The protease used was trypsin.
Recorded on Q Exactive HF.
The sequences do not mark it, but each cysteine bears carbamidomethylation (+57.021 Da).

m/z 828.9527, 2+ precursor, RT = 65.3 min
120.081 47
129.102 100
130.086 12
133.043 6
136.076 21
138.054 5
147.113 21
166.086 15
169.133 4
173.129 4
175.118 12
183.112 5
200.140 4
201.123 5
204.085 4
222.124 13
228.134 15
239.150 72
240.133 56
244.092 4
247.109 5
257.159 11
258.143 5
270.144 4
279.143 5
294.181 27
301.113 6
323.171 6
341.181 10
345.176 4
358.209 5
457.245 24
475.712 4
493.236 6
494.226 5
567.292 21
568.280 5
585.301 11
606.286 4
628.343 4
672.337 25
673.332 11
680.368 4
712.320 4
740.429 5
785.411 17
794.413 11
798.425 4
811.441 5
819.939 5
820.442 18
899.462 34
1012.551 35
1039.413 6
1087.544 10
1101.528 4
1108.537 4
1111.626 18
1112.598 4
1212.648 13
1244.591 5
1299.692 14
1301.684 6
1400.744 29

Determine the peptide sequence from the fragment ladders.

The precursor m/z of 828.9527 at charge 2+ translates to a neutral mass of 1655.891 Da.

The y ions, taken from the C-terminus, build up from water plus a proton (19.018):
y1 147.113: +128.095 = K
y2 294.181: +147.068 = F
y3 457.245: +163.064 = Y
y4 585.301: +128.056 = Q
y5 672.337: +87.036 = S
y6 785.411: +113.074 = L/I
y7 899.462: +114.051 = N
y8 1012.551: +113.089 = L/I
y9 1111.626: +99.075 = V
y11 1299.692: +188.066 = tentatively G + M, or S + T, order unknown
y12 1400.744: +101.052 = T
From: last y ion; to: whole peptide (MH+); difference: 256.15 = tentatively K + Q, order unknown

b series (read from the N-terminus; start 1.007, a proton):
b2 257.159: +256.152 = tentatively K + Q, order unknown
b3 358.209: +101.050 = T

The steps fix {256.152}T{188.066}VLNLSQYFK, where a mass stands for residues that they leave open. L is written for L/I.

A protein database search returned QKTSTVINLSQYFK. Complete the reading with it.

256.152 = QK (calculated 256.154)
188.066 = ST (calculated 188.080)
Its calculated mass is 1655.888 Da, and the precursor gives 1655.891.

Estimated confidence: 99%
Assignments: y1 147.113, y2 294.181, y3 457.245, y4 585.301, y5 672.337, y6 785.411, y7 899.462, y8 1012.551, y9 1111.626, y10 1212.648, y11 1299.692, y12 1400.744, b2 257.159, b3 358.209, y1-H2O 129.102, y1-NH3 130.086, y4-H2O 567.292, y4-NH3 568.280, b2-H2O 239.150, b2-NH3 240.133, b3-NH3 341.181, b7-H2O 740.429, p-H2O++ 819.939, p-NH3++ 820.442, int TV-CO 173.129, int TV-H2O 183.112, int IN-CO 200.140, int TV 201.123, int IN 228.134, imm(F) 120.081, imm(Y) 136.076